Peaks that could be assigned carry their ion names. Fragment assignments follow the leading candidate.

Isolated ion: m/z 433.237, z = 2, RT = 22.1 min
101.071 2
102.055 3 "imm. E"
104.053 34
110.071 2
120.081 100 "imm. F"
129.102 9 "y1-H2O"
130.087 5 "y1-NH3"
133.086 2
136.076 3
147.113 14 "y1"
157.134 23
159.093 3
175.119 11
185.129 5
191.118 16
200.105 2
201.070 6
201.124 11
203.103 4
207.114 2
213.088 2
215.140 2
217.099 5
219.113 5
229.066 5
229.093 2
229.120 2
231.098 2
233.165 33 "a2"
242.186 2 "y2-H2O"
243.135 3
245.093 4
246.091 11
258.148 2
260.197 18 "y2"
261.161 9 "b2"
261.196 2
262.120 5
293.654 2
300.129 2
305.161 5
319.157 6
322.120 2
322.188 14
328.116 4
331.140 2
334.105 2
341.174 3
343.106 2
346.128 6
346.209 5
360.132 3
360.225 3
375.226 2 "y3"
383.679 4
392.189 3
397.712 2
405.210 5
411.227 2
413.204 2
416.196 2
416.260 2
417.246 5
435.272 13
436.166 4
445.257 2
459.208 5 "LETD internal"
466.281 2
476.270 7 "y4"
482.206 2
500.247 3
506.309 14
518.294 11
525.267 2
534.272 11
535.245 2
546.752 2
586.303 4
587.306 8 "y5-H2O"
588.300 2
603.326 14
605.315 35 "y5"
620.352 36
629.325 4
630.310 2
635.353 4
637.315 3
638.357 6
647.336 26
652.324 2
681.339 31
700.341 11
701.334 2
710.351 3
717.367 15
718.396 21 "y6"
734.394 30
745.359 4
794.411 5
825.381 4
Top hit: FLETDIK (confidence 0.99)
PTMs: none; Formula: C40H64N8O13; Monoisotopic mass: 864.4593 Da; Backbone bonds with an ion: 6 of 6; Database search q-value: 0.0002; Source protein: UDP-glucose 4-epimerase (Celly_2633, F0R9V5); Taxon: Cellulophaga lytica
Apparently also in the isolation window: MNNAIFR [z=2] - y1 175.119, b2 246.091, y2 322.188, b3 360.132, y3 435.272, y4 506.309, y5 620.352, y6 734.394

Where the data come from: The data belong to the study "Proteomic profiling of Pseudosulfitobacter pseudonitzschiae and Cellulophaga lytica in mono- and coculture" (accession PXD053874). Species listed for the study: Cellulophaga lytica and Pseudosulfitobacter pseudonitzschiae. Sample conditions: material: cells from agar colonies; medium: RMAR agar (1.2% agar). The sample was digested using trypsin. MS instrument: Orbitrap Exploris 480 | fragmentation: HCD.